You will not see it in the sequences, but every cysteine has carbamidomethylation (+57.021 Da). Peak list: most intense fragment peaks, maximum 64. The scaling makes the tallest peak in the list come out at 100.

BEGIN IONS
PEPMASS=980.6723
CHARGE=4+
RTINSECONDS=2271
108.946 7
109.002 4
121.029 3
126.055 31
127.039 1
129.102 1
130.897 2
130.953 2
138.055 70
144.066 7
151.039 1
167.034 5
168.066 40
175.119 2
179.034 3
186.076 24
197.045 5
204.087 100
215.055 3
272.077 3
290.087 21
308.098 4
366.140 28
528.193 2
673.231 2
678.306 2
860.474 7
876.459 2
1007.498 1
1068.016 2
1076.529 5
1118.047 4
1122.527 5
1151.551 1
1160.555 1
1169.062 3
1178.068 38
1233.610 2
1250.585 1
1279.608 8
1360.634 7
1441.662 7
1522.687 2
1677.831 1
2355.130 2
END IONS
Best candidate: YKGTAGNALMDGASQLVGEN(HexNAc4Hex4NeuGc1)R
Estimated confidence: 0.90
Next best: none found
Mods: an N-glycan of composition HexNAc4Hex4NeuGc1 on N20; Monoisotopic mass: 3918.6570 Da; Intensity explained: 80%; Bonds covered: 6 of 20; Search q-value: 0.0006; Organism: Mus musculus; Precursor neutral mass: 3918.660 Da; Residues whose order the peaks leave open: Y1-L9, G12-A13, S14-V17, G18-N20
Annotated peaks:
175.119: y1
876.459: b9
1007.498: b10
1122.527: b11
1250.585: b13
1677.831: b17
138.055: ox HexNAc fragment
144.066: ox HexNAc fragment
168.066: ox HexNAc-2H2O
186.076: ox HexNAc-H2O
204.087: ox HexNAc
290.087: ox NeuGc-H2O
308.098: ox NeuGc
366.140: ox HexHexNAc
528.193: ox Hex2HexNAc
1076.529: Y0++
1178.068: Y1++
1279.608: Y2++
1360.634: Y3++
1441.662: Y4++
1522.687: Y5++
2355.130: Y1

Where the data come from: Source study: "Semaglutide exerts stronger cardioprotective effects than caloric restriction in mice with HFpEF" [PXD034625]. Organism: Mus musculus. Experimental condition: material: blood plasma. Protein digestion was performed with trypsin. Method used for fragmentation: HCD.